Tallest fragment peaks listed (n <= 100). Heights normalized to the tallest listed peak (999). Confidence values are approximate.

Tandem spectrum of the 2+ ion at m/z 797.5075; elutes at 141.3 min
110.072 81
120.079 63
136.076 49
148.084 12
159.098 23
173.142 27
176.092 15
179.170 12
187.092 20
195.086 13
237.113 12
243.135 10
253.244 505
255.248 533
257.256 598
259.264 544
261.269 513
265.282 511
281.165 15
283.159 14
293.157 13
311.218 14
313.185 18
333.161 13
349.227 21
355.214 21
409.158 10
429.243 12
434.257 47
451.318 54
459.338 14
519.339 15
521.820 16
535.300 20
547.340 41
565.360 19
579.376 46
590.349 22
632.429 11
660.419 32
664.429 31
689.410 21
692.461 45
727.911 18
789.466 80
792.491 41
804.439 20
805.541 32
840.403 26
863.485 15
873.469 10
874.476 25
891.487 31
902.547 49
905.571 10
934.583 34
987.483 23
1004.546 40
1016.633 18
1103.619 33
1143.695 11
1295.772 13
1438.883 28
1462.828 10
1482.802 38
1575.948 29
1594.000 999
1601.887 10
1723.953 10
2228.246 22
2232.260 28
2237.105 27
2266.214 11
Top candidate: [TMTpro]-EIIELLQK[TMTpro] 0.90
Modified residues: a TMTpro tag on the N-terminus and a TMTpro tag on K8 | Chemical formula: C61[13C]14H130N12[15N]4O20 | Monoisotopic mass: 1592.9998 Da | Mass error: +0.4 ppm | Neutral mass: 1593.000 Da | Order not fixed by the main ion series: none
Fragment assignments:
m/z 434.257: b1
m/z 451.318: y1
m/z 519.339: a2
m/z 547.340: b2
m/z 579.376: y2
m/z 632.429: a3
m/z 660.419: b3
m/z 692.461: y3
m/z 789.466: b4
m/z 805.541: y4
m/z 902.547: b5
m/z 934.583: y5
m/z 1143.695: b7
m/z 1594.000: precursor
Another precursor seems to contribute: [TMTpro]-GLDVDSLVIEHIQVNK[TMTpro] (3+), giving y2 565.360, y3 664.429, b4 689.410, y4 792.491, b5 804.439, y5 905.571, b8 1103.619, b11 1482.802, b13 1723.953

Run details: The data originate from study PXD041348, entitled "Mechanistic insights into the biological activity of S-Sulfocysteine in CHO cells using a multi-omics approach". Biological source: Cricetulus griseus. Sample details: run type: fraction series; strain: CHO-K1 GS; material: cells; extract: tryptic peptides, high pH reversed-phase fraction; fraction: fraction 3. Cleaved with trypsin. For these measurements the instrument was timsTOF Pro.